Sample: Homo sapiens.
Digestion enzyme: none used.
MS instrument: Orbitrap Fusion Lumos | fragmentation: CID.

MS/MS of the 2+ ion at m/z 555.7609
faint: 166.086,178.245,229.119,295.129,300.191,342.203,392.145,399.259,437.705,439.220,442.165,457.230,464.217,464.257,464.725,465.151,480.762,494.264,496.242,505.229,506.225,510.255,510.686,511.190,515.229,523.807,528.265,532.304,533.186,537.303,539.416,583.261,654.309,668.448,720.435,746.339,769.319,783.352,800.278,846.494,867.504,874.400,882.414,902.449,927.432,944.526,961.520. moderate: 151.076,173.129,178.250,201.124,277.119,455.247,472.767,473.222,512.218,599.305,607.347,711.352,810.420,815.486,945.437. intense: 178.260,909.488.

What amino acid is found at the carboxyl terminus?
Phenylalanine, symbol F.

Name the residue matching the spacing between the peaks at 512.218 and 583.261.
The gap comes to 71.043. The residue that fits is alanine (A), residue mass 71.037.

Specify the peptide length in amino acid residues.
Number of residues: 10.

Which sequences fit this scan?
1. EVLDAAM(+15.99)QAF (99%)

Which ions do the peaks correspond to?
ion	m/z
b6	599.305
b9	945.437
y4	512.218
a2	201.124
y7	769.319
y1	166.086
b8	874.400
b5	528.265
b2	229.119
b5-H2O	510.255
b3	342.203
y5	583.261
b9-H2O	927.432
b7	746.339
y8	882.414
b4-H2O	439.220
b4	457.230
Likely co-fragmented peptide: TVVVRIM(+15.99)EF (2+), giving y2 295.129, b3 300.191, b4 399.259, y3 442.165, b6 668.448, y5 711.352, y6 810.420, b7 815.486, y7 909.488, b8 944.526